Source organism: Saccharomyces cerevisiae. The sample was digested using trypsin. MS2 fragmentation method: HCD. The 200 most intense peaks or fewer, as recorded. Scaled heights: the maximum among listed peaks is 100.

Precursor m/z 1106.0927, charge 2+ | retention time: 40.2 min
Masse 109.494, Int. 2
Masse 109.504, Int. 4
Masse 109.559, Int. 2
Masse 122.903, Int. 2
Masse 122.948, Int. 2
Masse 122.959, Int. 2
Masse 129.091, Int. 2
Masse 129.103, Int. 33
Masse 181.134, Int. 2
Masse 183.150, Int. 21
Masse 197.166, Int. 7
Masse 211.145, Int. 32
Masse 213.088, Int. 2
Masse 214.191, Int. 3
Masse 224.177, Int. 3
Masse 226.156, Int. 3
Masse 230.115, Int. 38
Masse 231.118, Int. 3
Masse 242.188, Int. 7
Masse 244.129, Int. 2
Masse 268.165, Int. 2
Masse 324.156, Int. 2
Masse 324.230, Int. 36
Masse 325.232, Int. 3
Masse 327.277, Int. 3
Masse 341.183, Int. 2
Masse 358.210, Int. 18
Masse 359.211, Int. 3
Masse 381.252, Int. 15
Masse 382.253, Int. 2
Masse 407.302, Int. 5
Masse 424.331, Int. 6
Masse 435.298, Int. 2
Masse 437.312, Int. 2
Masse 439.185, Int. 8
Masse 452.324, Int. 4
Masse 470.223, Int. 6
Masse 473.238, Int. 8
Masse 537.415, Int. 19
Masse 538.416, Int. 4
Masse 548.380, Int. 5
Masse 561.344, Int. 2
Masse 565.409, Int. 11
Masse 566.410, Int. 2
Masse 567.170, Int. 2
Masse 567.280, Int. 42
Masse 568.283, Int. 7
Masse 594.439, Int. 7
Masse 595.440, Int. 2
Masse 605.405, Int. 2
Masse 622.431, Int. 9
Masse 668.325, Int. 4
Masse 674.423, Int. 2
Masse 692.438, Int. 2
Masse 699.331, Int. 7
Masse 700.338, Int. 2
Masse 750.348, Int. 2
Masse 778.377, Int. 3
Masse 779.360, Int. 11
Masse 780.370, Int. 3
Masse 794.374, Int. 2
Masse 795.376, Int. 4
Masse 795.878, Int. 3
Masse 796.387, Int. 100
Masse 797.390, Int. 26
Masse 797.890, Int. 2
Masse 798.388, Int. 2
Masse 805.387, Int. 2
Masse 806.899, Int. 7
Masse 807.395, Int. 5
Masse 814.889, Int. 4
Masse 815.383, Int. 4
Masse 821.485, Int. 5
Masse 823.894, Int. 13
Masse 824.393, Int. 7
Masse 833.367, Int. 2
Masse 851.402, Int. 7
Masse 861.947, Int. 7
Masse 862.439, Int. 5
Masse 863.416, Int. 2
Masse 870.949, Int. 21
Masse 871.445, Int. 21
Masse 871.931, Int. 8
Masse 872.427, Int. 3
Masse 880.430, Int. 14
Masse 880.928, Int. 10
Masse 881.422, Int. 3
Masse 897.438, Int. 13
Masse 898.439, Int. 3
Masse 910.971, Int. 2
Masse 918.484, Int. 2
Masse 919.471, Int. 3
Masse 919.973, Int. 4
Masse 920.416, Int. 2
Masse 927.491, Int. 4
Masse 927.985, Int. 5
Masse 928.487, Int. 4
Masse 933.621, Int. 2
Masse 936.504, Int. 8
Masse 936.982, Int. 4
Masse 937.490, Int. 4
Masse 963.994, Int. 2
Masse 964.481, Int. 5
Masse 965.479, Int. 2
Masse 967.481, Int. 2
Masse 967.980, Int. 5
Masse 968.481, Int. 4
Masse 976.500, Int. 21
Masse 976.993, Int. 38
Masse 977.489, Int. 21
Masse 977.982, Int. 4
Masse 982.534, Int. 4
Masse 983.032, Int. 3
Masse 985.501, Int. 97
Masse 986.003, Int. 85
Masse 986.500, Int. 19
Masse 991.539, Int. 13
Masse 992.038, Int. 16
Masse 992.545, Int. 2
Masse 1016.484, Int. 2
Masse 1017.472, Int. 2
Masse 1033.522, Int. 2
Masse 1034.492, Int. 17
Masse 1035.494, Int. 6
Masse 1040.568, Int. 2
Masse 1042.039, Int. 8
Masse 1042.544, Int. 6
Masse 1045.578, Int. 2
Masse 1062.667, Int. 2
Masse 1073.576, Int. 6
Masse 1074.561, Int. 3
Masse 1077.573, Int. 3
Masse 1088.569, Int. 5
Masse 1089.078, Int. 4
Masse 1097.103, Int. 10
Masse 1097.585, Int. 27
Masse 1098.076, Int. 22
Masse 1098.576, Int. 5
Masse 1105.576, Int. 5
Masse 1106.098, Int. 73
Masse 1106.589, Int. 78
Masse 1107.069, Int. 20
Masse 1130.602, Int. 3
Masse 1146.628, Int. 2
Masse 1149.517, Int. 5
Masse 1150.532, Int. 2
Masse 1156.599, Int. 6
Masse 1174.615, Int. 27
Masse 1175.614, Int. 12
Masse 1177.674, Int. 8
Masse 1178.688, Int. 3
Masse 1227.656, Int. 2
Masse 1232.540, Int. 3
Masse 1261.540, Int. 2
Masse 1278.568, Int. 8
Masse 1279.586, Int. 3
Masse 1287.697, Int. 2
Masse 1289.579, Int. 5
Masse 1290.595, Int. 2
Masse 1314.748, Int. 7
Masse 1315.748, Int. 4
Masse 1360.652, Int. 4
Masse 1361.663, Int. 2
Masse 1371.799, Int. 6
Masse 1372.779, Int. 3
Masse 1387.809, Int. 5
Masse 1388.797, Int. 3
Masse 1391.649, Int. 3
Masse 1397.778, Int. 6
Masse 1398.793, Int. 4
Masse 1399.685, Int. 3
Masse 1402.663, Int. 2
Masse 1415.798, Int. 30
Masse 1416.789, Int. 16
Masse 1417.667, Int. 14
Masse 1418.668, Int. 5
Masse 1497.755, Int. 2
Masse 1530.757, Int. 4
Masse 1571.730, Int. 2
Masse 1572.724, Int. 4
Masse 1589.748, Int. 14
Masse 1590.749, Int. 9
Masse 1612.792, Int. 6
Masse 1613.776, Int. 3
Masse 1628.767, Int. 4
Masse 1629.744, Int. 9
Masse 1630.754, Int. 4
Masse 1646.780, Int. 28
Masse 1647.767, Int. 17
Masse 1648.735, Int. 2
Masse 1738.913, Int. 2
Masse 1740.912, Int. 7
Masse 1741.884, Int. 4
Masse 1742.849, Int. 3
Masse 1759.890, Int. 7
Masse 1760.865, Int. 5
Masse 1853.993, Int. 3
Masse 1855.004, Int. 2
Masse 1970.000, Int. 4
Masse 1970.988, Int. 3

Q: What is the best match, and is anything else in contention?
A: KIPLLGPTLEDHTPPEDKPN, secure

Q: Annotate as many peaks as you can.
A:
796.387  y7+
985.501  y18++
986.003  y18++ M+1
1106.098  precursor++
567.280  internal-PPEDK
976.993  y18-NH3++
230.115  y2+
324.230  internal-IPL
211.145  internal-IP
1415.798  b13+
1646.780  y15+
1097.585  precursor-NH3++
797.390  y7+ M+1
976.500  y18-H2O++
977.489  y18-NH3++ M+1
183.150  internal-IP-CO
537.415  a5+
986.500  y18++ M+2
358.210  y3+
1034.492  y9+
992.038  b18++ M+1
1416.789  b13+ M+1
381.252  internal-PLLG
880.430  y16++
1589.748  y14+
897.438  y8+
991.539  b18++
823.894  y15++
779.360  y7-NH3+
565.409  b5+
1097.103  precursor-H2O++
880.928  y16++ M+1
1590.749  y14+ M+1
622.431  b6+
1629.744  y15-NH3+
439.185  internal-PPED
1042.039  y19++
473.238  y4+
1177.674  b11+
871.931  y16-NH3++
1278.568  y11+
568.283  internal-PPEDK M+1
824.393  y15++ M+1
594.439  a6+
699.331  y6+
1314.748  b12+
242.188  b2+
1042.544  y19++ M+1
1397.778  b13-H2O+
470.223  internal-PEDK
424.331  a4+
1035.494  y9+ M+1
1149.517  y10+
1387.809  a13+
548.380  b5-NH3+
927.985  b17++ M+1
795.376  y14++
538.416  a5+ M+1
928.487  b17++ M+2
982.534  b18-H2O++
937.490  y17++ M+1
1398.793  b13-H2O+ M+1
815.383  y15-H2O++ M+1
1630.754  y15-NH3+ M+1
977.982  y18-NH3++ M+2
814.889  y15-H2O++
1572.724  y14-NH3+
1970.000  y18+
1315.748  b12+ M+1
452.324  b4+
1628.767  y15-H2O+
927.491  b17++
936.982  y17++
780.370  y7-NH3+ M+1
795.878  y14++ M+1
898.439  y8+ M+1
1970.988  y18+ M+1
872.427  y16-NH3++ M+1
226.156  internal-KP
1742.849  y16-NH3+
214.191  a2+
881.422  y16++ M+2
224.177  b2-H2O+
1391.649  y12+
325.232  internal-IPL M+1
1853.993  b17+
983.032  b18-H2O++ M+1
778.377  y7-H2O+
359.211  y3+ M+1
231.118  y2+ M+1
1017.472  y9-NH3+
1261.540  y11-NH3+
435.298  b4-NH3+
798.388  y7+ M+2
268.165  internal-LGP
1571.730  y14-H2O+
1033.522  y19-NH3++
933.621  b9+
1016.484  y9-H2O+
324.156  internal-PPE
382.253  internal-PLLG M+1
605.405  b6-NH3+
1062.667  b10+
341.183  y3-NH3+
437.312  internal-IPLL
566.410  b5+ M+1
244.129  internal-DK
213.088  y2-NH3+
918.484  b17-H2O++
1855.004  b17+ M+1
595.440  a6+ M+1
992.545  b18++ M+2
700.338  y6+ M+1

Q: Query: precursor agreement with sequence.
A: Theoretical m/z 1106.0864; mass error +5.7 ppm.

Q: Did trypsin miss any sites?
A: Missed sites: 1, after K1.

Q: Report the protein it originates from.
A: Cytochrome b-c1 complex subunit 10, mitochondrial (QCR10, P37299), residues 58 to 77.